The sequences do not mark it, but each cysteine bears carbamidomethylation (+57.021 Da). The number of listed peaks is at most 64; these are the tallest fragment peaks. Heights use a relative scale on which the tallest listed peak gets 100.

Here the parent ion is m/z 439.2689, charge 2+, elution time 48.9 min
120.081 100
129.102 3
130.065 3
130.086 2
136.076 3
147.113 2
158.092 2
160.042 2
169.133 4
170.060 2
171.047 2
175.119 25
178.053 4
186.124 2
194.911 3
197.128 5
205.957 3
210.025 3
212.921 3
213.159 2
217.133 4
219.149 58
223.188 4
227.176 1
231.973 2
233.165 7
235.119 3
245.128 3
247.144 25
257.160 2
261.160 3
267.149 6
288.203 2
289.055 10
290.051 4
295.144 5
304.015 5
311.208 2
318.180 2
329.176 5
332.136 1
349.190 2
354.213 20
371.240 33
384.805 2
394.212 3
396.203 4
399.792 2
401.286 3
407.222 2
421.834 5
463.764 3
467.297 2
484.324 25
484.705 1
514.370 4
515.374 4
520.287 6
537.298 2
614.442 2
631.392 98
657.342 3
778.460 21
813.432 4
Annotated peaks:
175.119	y1
371.240	y3
484.324	y4
631.392	y5
778.460	y6
247.144	b2
394.212	b3
158.092	y1-NH3
257.160	y2-NH3
354.213	y3-NH3
467.297	y4-NH3
219.149	a2
169.133	internal-PV-CO
197.128	internal-PV
233.165	internal-FL-CO
261.160	internal-FL
267.149	internal-FF-CO
295.144	internal-FF
120.081	Imm-F
Rank 1: VFFLPVR
P(correct): 0.98
Runners-up: n/a
PTMs: none | Monoisotopic mass: 876.5222 Da | Error: +1.2 ppm | Explained intensity: 77% | Cleavages seen: 5 of 6 | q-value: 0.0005 | Organism: Homo sapiens | Neutral mass: 876.523 Da

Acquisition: Organism(s): Homo sapiens. The sample: material: oocyte (single cell); time: metaphase II; treatment: in vitro maturation. Cleaved with trypsin. Peptides were fragmented with HCD and the spectra were recorded on Q Exactive HF.